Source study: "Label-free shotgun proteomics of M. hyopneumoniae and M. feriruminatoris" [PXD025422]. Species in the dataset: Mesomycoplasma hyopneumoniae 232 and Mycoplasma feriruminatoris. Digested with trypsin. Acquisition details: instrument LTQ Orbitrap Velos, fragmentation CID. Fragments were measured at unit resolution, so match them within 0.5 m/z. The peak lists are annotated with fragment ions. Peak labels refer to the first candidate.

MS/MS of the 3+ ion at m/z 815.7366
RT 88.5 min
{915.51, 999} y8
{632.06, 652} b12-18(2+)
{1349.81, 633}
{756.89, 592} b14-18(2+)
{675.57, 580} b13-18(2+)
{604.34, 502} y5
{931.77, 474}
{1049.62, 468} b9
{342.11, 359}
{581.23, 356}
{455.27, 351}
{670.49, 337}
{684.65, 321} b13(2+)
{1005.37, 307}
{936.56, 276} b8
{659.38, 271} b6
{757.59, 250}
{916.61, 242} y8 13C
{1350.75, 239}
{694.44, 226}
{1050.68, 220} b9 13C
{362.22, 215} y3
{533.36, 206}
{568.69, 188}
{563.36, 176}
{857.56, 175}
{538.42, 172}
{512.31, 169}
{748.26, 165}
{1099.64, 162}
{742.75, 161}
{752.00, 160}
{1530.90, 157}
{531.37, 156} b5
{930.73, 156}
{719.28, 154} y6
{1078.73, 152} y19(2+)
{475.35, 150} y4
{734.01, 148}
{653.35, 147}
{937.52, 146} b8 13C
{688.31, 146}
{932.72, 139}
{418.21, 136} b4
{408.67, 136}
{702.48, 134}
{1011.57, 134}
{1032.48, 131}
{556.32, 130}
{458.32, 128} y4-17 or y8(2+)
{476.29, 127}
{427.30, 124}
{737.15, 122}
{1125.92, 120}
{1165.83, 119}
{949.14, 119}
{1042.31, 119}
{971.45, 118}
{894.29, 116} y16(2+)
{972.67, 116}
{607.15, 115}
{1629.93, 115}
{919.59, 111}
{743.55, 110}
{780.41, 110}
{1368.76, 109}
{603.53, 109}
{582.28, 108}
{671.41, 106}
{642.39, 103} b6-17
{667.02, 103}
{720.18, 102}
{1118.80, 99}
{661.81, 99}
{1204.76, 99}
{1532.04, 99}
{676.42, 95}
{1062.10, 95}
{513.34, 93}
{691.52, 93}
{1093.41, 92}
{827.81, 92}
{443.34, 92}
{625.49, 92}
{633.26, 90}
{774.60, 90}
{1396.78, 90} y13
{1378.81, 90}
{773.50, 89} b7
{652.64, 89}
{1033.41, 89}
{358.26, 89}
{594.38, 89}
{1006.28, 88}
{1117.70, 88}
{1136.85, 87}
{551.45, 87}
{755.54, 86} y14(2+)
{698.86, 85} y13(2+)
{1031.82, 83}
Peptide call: FAAQIQNYLSSGSYVPDEITNK
Certainty: high
Not ruled out: none close
Molecular formula: C109H165N27O37 | Cleavages seen: 13 of 21